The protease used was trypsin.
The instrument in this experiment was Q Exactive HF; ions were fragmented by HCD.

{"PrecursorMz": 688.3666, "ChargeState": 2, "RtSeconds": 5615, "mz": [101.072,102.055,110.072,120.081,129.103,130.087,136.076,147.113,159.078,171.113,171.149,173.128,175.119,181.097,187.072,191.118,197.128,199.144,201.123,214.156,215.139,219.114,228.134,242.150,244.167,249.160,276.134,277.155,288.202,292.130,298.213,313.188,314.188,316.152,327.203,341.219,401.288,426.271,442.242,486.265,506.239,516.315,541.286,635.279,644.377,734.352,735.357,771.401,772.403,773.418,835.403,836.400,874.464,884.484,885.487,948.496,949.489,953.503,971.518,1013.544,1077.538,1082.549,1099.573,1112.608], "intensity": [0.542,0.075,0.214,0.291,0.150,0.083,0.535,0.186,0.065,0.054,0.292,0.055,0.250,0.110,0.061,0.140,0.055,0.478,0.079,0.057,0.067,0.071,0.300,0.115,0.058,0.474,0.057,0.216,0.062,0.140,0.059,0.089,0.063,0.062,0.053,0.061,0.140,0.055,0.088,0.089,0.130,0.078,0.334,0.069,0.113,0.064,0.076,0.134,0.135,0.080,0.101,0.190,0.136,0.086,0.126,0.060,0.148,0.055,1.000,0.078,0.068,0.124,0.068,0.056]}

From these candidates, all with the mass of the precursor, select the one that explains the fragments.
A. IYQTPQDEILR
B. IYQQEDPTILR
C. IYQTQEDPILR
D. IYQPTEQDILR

D
The counts of b and y ions that match are 8 for A, 7 for B, 7 for C and 11 for D.

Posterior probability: 99%
Fragment assignments:
m/z 101.07: imm. Q
m/z 102.06: imm. E
m/z 136.08: imm. Y
m/z 175.12: y1
m/z 249.16: a2
m/z 277.16: b2
m/z 288.20: y2
m/z 401.29: y3
m/z 486.27: y8++
m/z 516.32: y4
m/z 541.29: y9-H2O++
m/z 644.38: y5
m/z 773.42: y6
m/z 874.46: y7
m/z 953.50: y8-H2O
m/z 971.52: y8
m/z 1082.55: y9-NH3
m/z 1099.57: y9